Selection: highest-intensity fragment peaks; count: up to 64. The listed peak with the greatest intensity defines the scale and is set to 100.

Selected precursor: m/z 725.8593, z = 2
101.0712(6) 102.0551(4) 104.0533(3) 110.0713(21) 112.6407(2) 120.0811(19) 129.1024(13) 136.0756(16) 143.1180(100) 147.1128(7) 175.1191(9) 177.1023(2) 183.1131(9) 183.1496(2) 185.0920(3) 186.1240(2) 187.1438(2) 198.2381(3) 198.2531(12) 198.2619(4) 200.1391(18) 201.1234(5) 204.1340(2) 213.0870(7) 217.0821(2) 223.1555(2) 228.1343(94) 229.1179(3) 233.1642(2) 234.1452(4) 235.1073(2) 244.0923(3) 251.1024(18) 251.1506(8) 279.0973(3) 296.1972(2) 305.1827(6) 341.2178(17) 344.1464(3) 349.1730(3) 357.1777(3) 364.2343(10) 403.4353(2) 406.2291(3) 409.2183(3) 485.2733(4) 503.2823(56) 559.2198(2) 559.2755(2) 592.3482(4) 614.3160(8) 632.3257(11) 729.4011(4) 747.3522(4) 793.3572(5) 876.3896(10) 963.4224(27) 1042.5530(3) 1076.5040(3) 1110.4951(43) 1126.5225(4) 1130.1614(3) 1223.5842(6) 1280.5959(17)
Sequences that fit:
1. [Carbamidomethyl]-IGIFSEDEPTTGK - 85%
Modifications: carbamidomethylation on the N-terminus
Formula: C63H99N15O24
Precursor error: +3.7 ppm
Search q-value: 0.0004
Observed mass: 1449.704 Da
Interpreted peaks: 102.06 immonium E | 120.08 immonium F | 129.10 y1-18 | 143.12 a1 | 147.11 y1 | 186.12 y2-18 | 200.14 a2 | 204.13 y2 | 217.08 int. SE | 228.13 b2 | 235.11 int. FS | 305.18 y3 | 341.22 b3 | 357.18 int. PTTG | 406.23 y4 | 485.27 y5-18 | 503.28 y5 | 614.32 y6-18 | 632.33 y6 | 747.35 y7 | 876.39 y8 | 963.42 y9 | 1110.50 y10 | 1223.58 y11 | 1280.60 y12

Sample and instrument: The sample material stems from Schistosoma mansoni. Experimental condition: material: esophageal fragment; time: adult, 45 days after mouse infection. Digest: trypsin.